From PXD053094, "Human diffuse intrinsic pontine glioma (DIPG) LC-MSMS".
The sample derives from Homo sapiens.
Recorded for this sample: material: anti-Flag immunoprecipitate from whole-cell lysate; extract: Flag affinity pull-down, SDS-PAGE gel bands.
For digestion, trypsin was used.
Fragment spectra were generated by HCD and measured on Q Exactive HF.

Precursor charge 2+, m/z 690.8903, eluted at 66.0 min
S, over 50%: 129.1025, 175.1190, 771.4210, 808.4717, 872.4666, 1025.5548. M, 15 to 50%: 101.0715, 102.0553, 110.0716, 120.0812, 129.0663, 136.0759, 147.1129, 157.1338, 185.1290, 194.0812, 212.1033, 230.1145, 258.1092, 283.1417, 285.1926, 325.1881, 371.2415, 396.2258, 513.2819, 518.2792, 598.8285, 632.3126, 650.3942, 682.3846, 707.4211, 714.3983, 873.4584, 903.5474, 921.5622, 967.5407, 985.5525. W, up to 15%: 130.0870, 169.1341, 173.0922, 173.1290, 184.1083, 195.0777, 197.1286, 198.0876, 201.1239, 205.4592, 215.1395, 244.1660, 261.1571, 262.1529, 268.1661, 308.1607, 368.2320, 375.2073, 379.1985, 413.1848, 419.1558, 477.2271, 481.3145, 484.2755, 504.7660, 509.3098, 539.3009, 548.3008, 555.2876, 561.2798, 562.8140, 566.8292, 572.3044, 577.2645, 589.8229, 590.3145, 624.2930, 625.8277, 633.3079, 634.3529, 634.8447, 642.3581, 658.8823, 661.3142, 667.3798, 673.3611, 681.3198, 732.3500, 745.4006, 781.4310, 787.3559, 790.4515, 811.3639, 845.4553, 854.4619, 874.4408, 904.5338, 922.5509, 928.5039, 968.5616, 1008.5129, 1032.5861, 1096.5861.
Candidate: LAT(-h2o)QLTGPVM(ox)PVR
Certainty: fairly high, 90%
PTMs: dehydration on T3 and oxidation on M10
Molecular formula: C61H105N17O17S
Calculated mass: 1379.7595 Da
Precursor error: +4.7 ppm
Intensity explained: 43%
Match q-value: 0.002
Organism: Homo sapiens
Neutral mass: 1379.766 Da
Stretches of unproven order: P8-V9, P11-V12
Identified fragments:
101.0715 → immonium Q
157.1338 → a2
175.1190 → y1
185.1290 → b2
268.1661 → b3
283.1417 → int(AT(-h2o)Q)
325.1881 → int(T(-h2o)QL)
368.2320 → a4
371.2415 → y3
379.1985 → b4-NH3
396.2258 → b4
481.3145 → a5
484.2755 → y9-H2O(2+)
509.3098 → b5
518.2792 → y4
548.3008 → y10-H2O(2+)
566.8292 → y11-CH4SO(2+)
589.8229 → y11-H2O(2+)
590.3145 → y11-NH3(2+)
598.8285 → y11(2+)
625.8277 → y12-NH3(2+)
634.3529 → y12(2+)
667.3798 → b7
707.4211 → y7-CH4SO
714.3983 → y6
771.4210 → y7
808.4717 → y8-CH4SO
854.4619 → y8-H2O
872.4666 → y8
967.5407 → y9-H2O
985.5525 → y9
1096.5861 → y10-NH3